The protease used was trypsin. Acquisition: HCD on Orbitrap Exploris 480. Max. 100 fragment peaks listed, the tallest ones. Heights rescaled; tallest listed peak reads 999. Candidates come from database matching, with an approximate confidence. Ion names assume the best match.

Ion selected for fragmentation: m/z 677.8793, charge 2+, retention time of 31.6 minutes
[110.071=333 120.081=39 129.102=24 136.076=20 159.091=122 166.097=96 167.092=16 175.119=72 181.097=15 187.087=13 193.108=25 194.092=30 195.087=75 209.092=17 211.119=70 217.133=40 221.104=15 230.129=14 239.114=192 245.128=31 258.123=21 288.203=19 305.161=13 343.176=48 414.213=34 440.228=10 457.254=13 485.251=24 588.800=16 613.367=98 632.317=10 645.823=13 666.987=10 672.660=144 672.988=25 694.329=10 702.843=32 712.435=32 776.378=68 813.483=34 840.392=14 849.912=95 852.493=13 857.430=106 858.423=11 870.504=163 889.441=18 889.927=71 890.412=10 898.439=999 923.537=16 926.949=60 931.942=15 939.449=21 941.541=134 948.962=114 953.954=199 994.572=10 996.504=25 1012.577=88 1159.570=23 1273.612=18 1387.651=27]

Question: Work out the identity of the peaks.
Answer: {"y1+": 175.12, "y2+": 288.20, "y5+": 613.37, "y6+": 712.44, "y7+": 813.48, "y8+": 870.50, "y9+": 941.54, "y10+": 1012.58, "b3+": 343.18, "b4+": 414.21, "b5+": 485.25, "y8-H2O+": 852.49, "y9-H2O+": 923.54, "y10-H2O+": 994.57, "a2+": 129.10, "a5+": 457.25, "immonium W": 159.09}

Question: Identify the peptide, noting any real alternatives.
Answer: GVWAAGTVPVEIR
Estimated confidence: 0.99

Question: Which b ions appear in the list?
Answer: b3, b4 and b5.

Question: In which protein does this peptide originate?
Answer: Uncharacterized protein (Amuc_1569, B2ULK3), residues 103 to 115.

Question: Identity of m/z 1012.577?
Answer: At m/z 1012.577: y10+, corresponding to the last 10 residues (AAGTVPVEIR), charge 1+.

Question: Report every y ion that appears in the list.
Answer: y1, y2, y5, y6, y7, y8, y9 and y10.